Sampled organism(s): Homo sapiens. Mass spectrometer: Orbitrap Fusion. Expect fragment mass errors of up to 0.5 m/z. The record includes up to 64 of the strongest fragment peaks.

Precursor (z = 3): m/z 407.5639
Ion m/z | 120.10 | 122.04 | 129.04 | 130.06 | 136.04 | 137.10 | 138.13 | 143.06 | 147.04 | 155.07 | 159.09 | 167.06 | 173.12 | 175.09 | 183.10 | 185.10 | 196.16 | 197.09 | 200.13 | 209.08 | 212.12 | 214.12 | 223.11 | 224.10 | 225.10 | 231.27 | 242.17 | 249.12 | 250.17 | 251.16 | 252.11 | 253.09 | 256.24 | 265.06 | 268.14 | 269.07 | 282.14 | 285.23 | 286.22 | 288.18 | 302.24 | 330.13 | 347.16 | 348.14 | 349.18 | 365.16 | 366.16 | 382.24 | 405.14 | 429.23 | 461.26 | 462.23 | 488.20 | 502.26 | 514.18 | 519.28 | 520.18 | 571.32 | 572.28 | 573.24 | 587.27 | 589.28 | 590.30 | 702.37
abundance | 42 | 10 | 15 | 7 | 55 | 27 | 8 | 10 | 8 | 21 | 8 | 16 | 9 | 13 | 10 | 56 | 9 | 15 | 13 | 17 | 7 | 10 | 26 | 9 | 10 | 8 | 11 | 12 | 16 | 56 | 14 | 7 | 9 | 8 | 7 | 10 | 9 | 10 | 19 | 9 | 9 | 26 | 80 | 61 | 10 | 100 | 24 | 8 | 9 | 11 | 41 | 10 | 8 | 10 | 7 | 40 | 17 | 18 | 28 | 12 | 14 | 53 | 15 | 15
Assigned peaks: {"immonium Y": 136.04, "y1-H2O": 167.06, "b3²⁺": 183.10, "y1": 185.10, "a2": 223.11, "y3²⁺": 231.27, "b2": 251.16, "y2-H2O": 330.13, "b3-H2O": 347.16, "y2": 348.14, "b3": 365.16, "b3 M+1": 366.16, "y3": 461.26, "b5": 519.28, "b5 M+1": 520.18, "y4-H2O": 571.32, "y4-NH3": 572.28, "y4-NH3 M+1": 573.24, "y4": 589.28, "y4 M+1": 590.30, "y5": 702.37}
Candidates, best first:
* HLNPGLQLYR[Label:13C(6)15N(4)], 99%
Mods: a heavy SILAC label on R10; Protein: Arf-GAP with coiled-coil, ANK repeat and PH domain-containing protein 2 (ACAP2, Q15057); Organism: Homo sapiens; Measured neutral mass: 1219.670 Da; Residues whose order the peaks leave open: H1-L2, P4-G5